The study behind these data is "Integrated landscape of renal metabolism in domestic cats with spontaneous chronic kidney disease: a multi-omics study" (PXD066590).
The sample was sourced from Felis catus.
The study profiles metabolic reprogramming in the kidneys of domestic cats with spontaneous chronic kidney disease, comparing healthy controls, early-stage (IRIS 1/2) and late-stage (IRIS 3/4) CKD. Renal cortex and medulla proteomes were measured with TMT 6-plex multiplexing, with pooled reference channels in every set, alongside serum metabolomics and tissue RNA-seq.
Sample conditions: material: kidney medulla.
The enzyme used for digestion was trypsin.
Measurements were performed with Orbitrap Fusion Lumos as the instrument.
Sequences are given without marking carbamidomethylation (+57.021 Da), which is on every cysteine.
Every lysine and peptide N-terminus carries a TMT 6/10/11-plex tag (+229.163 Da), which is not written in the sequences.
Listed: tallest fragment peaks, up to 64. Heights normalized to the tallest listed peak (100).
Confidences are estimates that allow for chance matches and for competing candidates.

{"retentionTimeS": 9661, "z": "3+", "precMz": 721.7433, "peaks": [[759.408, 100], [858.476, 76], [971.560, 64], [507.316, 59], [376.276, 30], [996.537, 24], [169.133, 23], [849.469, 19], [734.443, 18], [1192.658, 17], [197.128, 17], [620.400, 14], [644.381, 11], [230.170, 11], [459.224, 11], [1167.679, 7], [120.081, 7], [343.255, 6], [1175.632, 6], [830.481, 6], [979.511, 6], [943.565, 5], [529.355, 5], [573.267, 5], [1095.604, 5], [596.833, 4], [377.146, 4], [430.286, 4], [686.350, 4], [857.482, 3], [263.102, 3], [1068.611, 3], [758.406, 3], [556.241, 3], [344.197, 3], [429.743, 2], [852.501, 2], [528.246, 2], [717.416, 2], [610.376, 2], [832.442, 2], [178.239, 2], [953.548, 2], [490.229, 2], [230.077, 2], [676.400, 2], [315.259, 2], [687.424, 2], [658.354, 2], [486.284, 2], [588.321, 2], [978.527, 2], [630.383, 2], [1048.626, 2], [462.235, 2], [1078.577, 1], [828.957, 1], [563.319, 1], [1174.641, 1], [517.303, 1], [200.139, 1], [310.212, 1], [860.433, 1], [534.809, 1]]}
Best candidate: ISVDDVLPVFDNLMK (prob. 0.99)
PTMs: only the fixed ones
Monoisotopic mass: 2162.2063 Da
Error: +0.8 ppm
Bond coverage: 14 of 14
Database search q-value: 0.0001
Peaks accounted for: 376.276 -> y(1) | 507.316 -> y(2) | 620.400 -> y(3) | 734.443 -> y(4) | 849.469 -> y(5) | 996.537 -> y(6) | 1095.604 -> y(7) | 1192.658 -> y(8) | 596.833 -> y(8)++ | 343.255 -> b(1) | 430.286 -> b(2) | 529.355 -> b(3) | 644.381 -> b(4) | 759.408 -> b(5) | 858.476 -> b(6) | 971.560 -> b(7) | 1068.611 -> b(8) | 1167.679 -> b(9) | 717.416 -> y(4)-NH3 | 832.442 -> y(5)-NH3 | 978.527 -> y(6)-H2O | 979.511 -> y(6)-NH3 | 1078.577 -> y(7)-NH3 | 1174.641 -> y(8)-H2O | 1175.632 -> y(8)-NH3 | 588.321 -> y(8)-NH3++ | 953.548 -> b(7)-H2O | 315.259 -> a(1) | 830.481 -> a(6) | 943.565 -> a(7) | 169.133 -> internal PV-CO | 197.128 -> internal PV | 230.077 -> internal DN | 263.102 -> internal FD | 310.212 -> internal VLP | 344.197 -> internal PVF | 377.146 -> internal FDN | 459.224 -> internal PVFD | 490.229 -> internal FDNL | 573.267 -> internal PVFDN | 686.350 -> internal PVFDNL | 120.081 -> imm. F | 230.170 -> intact tag